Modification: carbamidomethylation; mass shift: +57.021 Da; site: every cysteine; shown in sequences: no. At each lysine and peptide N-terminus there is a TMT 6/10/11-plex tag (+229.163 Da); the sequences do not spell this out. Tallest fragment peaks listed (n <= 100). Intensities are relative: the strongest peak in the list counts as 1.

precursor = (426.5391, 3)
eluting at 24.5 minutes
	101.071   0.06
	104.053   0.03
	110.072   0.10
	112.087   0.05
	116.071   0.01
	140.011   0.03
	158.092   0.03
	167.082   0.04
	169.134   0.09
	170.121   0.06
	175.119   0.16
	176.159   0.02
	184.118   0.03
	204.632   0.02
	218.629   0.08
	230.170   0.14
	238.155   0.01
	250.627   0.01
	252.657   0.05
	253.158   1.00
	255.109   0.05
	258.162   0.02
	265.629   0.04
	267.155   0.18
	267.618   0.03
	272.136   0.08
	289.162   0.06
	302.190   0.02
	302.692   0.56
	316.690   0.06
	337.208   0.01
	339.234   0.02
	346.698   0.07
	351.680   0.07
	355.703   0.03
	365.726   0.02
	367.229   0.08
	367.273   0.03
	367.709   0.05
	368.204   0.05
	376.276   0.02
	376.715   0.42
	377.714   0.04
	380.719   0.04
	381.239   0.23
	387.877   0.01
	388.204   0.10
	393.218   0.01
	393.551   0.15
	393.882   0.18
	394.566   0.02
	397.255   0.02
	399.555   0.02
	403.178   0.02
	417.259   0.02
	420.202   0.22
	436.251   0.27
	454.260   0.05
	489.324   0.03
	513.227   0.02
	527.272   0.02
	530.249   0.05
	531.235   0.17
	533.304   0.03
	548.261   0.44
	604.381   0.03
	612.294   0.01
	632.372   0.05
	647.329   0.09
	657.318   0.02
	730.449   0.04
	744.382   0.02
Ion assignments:
y1	175.12
y2	289.16
y3	420.20
y4	548.26
y5	647.33
y6	744.38
b1	367.23
b1 2+	184.12
b2 2+	267.62
y1-NH3	158.09
y2-NH3	272.14
y3-NH3	403.18
y4-H2O	530.25
y4-NH3	531.24
b2-H3PO4	436.25
b2-H3PO4 2+	218.63
b3-H3PO4	533.30
b3-H3PO4 2+	267.16
b4-H3PO4	632.37
b4-H3PO4 2+	316.69
b5-H3PO4 2+	380.72
a1	339.23
p-H3PO4 3+	393.88
immonium Q	101.07
immonium M	104.05
immonium H	110.07
immonium R-NH3	112.09
tag ion	230.17
Candidate: HS[+79.9663]PVQMNR (near certain)
Mods: phosphorylation on S2 | Formula: C47[13C]4H86N16[15N]O17PS | Calculated mass: 1276.5950 Da | Intensity explained: 43% | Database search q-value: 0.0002 | Protein: F-BAR domain only protein 2 (Fcho2, Q3UQN2) | Residues: 393-400 | Species: Mus musculus | Measured neutral mass: 1276.595 Da | Order not fixed by the main ion series: none

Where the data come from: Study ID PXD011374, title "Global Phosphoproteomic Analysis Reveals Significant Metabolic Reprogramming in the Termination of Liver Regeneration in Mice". Taxon: Mus musculus. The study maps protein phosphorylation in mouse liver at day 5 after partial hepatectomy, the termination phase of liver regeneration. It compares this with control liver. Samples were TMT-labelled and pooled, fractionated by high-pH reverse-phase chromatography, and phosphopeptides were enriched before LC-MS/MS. The sample: material: liver; extract: phosphopeptides (IMAC enrichment). Digest: trypsin. The peptide ions were fragmented by HCD; the mass spectrometer was Q Exactive Plus.